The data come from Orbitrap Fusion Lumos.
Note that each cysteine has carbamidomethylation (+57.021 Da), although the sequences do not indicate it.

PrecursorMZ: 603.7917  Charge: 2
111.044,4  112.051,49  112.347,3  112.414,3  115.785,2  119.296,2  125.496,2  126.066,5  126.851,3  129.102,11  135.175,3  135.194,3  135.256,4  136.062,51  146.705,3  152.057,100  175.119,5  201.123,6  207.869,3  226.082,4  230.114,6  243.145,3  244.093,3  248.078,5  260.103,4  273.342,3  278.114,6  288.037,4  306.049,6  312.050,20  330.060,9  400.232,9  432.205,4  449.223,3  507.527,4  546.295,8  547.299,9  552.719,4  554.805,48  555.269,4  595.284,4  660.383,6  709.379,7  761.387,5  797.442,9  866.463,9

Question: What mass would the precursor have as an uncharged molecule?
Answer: 1205.569 Da, i.e. (m/z − 1.00728) × 2.

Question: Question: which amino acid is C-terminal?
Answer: It is arginine (R).

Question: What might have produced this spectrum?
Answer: KNS[+79.9663]HLFPQR
Chance of being right: 99%

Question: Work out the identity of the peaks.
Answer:
ion	m/z
y1	175.119
b2	243.145
y3	400.232
b4-H3PO4	449.223
y4	547.299
prec-H3PO4(2+)	554.805
prec-NH3(2+)	595.284
y5	660.383
b6-H3PO4	709.379
y6	797.442
y7-H3PO4	866.463

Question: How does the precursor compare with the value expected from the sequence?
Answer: The expected m/z is 603.7926, making the error -1.5 ppm.